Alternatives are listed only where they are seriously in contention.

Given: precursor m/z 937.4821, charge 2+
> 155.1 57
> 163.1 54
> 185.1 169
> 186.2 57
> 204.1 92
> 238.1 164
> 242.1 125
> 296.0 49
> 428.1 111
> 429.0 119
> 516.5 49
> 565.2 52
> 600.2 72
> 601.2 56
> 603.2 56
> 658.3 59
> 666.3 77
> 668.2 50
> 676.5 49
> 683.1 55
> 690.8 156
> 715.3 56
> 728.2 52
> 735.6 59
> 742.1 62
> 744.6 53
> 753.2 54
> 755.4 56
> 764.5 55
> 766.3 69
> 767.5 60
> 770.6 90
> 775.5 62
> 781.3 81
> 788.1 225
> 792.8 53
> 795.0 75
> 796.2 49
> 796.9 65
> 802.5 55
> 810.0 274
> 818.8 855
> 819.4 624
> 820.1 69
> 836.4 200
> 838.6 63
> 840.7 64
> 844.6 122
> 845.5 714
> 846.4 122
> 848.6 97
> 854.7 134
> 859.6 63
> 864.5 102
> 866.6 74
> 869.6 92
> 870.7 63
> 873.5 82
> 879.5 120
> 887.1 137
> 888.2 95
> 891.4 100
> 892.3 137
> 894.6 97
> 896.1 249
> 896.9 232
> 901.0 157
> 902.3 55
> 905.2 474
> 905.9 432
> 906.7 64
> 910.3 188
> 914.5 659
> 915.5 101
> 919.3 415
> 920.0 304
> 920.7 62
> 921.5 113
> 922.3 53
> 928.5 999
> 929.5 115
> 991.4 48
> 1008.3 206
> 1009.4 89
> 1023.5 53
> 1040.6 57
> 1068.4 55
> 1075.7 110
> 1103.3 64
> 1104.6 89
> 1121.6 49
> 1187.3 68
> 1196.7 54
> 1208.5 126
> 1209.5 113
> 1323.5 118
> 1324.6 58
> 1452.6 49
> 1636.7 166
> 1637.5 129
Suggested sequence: TK(+8.01)PSEDSLSGQK(+8.01)GDSVSK(+8.01)
Probability: 99%
Modifications: a heavy SILAC label on K2, a heavy SILAC label on K12 and a heavy SILAC label on K18 | Theoretical neutral mass: 1872.9491 Da | Intensity explained: 31% | From protein: RNA-binding protein FXR2 (FXR2, P51116) | Protein positions: 631-648 | Residues the ladder does not order: Q11-K12, G13-D14, S15-V16
Explained peaks:
155.1  y1
238.1  b2
242.1  y2
428.1  y4
600.2  y6
666.3  b6
753.2  b7
770.6  y15++
810.0  y16-H2O++
818.8  y16++
864.5  y8
887.1  y17++
921.5  y9
922.3  y9 13C
928.5  prec-H2O++
991.4  y10-NH3
1008.3  y10
1009.4  y10 13C
1208.5  y12
1209.5  y12 13C
1323.5  y13
1324.6  y13 13C
1452.6  y14
1636.7  y16
1637.5  y16 13C

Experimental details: The sample material stems from Homo sapiens. The data come from Orbitrap Fusion. MS2 resolution: low (0.5 m/z tolerance).